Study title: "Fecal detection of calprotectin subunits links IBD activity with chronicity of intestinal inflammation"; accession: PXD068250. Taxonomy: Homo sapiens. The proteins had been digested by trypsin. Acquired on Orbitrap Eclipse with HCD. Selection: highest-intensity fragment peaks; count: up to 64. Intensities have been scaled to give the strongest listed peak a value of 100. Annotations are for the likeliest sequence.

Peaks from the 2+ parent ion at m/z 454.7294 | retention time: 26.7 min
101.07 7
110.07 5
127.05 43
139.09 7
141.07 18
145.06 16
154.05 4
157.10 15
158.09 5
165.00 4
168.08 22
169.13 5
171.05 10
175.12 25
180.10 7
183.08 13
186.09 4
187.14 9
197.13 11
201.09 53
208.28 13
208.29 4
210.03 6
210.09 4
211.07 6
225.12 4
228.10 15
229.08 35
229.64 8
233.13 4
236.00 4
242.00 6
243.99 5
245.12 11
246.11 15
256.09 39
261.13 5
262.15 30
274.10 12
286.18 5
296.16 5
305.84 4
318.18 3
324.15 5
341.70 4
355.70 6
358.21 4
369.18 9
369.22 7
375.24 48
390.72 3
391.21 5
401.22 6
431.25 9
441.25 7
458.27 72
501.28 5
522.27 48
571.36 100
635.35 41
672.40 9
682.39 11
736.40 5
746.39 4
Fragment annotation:
y1 +R 175.12
y2 +S 262.15
y3 +I 375.24
y4 +M(ox) 522.27
y5 +L 635.35
y5 2+ 318.18
y6 +T 736.40
b2 +(cam)-DT 274.10
y1-NH3 158.09
y2-NH3 245.12
y3-NH3 358.21
y4-CH4SO 458.27
y5-CH4SO 571.36
y5-CH4SO 2+ 286.18
y6-CH4SO 672.40
b2-H2O 256.09
b3-H2O 369.18
a1 145.06
a2 246.11
Rank 1: (cam)-DTLM(ox)ISR - more likely than not / D(cam)TLM(ox)ISR - less likely